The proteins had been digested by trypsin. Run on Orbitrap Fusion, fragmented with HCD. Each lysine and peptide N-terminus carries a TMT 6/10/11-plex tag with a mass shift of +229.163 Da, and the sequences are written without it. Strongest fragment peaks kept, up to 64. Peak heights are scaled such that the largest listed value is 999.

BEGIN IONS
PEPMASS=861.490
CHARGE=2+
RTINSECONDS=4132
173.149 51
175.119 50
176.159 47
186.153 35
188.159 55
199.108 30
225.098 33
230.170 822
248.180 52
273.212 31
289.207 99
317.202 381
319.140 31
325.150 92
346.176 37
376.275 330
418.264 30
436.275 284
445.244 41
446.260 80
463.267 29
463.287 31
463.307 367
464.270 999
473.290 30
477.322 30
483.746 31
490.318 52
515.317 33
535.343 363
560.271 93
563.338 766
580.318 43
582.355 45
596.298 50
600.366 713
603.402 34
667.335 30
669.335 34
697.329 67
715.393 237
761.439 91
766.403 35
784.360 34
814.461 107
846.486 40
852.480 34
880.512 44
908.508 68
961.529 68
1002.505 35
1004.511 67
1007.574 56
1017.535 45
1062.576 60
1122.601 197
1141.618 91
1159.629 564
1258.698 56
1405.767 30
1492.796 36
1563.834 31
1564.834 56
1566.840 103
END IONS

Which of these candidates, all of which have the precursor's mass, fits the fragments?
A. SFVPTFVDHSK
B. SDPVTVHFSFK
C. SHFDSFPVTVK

Pick A, SFVPTFVDHSK. Count the b and y ions that match: 18 for A, 3 for B and 3 for C.

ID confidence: 0.90
Peak assignments: 376.275 y_1+, 463.307 y_2+, 600.366 y_3+, 715.393 y_4+, 814.461 y_5+, 961.529 y_6+, 1062.576 y_7+, 1159.629 y_8+, 580.318 y_8++, 1258.698 y_9+, 1405.767 y_10+, 317.202 b_1+, 464.270 b_2+, 563.338 b_3+, 761.439 b_5+, 908.508 b_6+, 1007.574 b_7+, 1122.601 b_8+, 582.355 y_3-H2O+, 1141.618 y_8-H2O+, 446.260 b_2-H2O+, 289.207 a_1+, 436.275 a_2+, 535.343 a_3+, 880.512 a_6+, 852.480 prec-H2O++, 199.108 int. PT, 225.098 int. HS, 346.176 int. PTF, 445.244 int. FVPT, 560.271 int. PTFVD, 697.329 int. PTFVDH, 230.170 cleaved tag